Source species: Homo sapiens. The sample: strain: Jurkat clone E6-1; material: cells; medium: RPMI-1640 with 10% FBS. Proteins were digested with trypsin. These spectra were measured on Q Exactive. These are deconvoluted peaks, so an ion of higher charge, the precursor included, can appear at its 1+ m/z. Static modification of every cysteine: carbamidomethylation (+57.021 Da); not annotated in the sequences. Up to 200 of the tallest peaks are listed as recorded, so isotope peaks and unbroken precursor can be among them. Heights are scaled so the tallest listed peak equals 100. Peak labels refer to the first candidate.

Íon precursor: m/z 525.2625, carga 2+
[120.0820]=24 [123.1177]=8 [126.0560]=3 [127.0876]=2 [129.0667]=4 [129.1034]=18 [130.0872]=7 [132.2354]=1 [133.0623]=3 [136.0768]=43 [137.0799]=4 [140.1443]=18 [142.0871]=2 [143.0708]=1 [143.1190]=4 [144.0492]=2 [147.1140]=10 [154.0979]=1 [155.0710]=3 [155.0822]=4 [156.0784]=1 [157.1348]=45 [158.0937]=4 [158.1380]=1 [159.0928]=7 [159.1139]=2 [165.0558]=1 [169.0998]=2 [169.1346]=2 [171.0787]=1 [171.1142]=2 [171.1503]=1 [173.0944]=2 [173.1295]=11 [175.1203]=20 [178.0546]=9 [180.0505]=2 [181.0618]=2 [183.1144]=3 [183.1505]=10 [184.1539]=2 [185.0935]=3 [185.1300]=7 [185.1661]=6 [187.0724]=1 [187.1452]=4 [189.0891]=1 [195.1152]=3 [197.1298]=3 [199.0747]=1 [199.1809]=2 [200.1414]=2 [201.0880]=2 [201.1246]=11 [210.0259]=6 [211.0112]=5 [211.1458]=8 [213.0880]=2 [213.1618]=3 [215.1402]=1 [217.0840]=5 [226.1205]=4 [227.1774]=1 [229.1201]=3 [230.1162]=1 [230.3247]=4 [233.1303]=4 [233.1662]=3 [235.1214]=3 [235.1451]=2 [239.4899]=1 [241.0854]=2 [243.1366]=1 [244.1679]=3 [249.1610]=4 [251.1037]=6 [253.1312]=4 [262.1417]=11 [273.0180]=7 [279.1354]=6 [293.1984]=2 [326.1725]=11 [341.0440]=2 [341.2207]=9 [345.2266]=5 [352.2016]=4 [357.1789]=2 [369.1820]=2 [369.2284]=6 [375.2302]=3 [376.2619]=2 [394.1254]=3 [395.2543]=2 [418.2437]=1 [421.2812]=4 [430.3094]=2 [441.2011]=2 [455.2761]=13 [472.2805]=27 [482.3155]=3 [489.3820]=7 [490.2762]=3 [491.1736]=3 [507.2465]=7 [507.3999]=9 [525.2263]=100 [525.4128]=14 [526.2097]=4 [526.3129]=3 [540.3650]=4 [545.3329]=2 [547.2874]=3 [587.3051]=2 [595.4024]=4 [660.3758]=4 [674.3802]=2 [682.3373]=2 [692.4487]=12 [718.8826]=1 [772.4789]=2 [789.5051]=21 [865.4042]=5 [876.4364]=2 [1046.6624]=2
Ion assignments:
  157.1348 a2+
  136.0768 imm(Y)
  472.2805 y4+
  129.1034 y1-H2O+
  326.1725 int DPL
  262.1417 y2+
  147.1140 y1+
  130.0872 y1-NH3+
  185.1300 b2+
  865.4042 y7+
  137.0799 imm(Y) iso1
  375.2302 y3+
  394.1254 int DYD
  441.2011 int DPLD
  587.3051 y5+
  158.1380 a2+ iso1
Leading candidate: AIDYDPLDK
Est. probability: 0.99
Modified residues: none | Monoisotopic mass: 1048.5077 Da | Cleavages seen: 6 of 8 | Measured neutral mass: 1048.510 Da | Residues whose order the peaks leave open: A1-I2, D3-Y4